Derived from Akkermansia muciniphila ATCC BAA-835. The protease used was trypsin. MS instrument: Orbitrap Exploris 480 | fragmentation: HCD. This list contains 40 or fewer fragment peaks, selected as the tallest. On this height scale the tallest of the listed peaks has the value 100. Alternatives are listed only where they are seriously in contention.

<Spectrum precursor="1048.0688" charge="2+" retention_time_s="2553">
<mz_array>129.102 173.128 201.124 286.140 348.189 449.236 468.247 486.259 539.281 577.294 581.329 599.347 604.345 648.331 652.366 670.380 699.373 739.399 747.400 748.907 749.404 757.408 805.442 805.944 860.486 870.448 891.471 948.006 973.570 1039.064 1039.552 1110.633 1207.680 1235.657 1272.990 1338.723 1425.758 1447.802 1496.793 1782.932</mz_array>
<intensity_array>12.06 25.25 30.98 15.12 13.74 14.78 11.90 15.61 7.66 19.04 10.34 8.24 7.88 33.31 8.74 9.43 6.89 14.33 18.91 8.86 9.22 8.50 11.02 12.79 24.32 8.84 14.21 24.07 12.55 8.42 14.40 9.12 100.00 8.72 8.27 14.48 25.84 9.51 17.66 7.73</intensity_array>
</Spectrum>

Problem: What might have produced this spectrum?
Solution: TVIGDLASMPHLLVAGATGSGK, 0.99

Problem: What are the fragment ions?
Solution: y4 at 348.189, y5 at 449.236, y7 at 577.294, y8 at 648.331, y9 at 747.400, y10 at 860.486, y11 at 973.570, y12 at 1110.633, y13 at 1207.680, y13²⁺ at 604.345, y14 at 1338.723, y15 at 1425.758, y16 at 1496.793, y16²⁺ at 748.907, y17²⁺ at 805.442, y19²⁺ at 891.471, y20²⁺ at 948.006, b2 at 201.124, b5 at 486.259, b6 at 599.347, b7 at 670.380, b8 at 757.408, b12 at 1235.657, b14 at 1447.802, y1-H2O at 129.102, b5-H2O at 468.247, b6-H2O at 581.329, b7-H2O at 652.366, b8-H2O at 739.399, b9-H2O at 870.448, a2 at 173.128, parent-H2O²⁺ at 1039.064, parent-NH3²⁺ at 1039.552, int IGD at 286.140, y16²⁺ M+1 at 749.404, y17²⁺ M+1 at 805.944

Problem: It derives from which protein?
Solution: Cell divisionFtsK/SpoIIIE (Amuc_2076, B2UPB4), residues 444 to 465.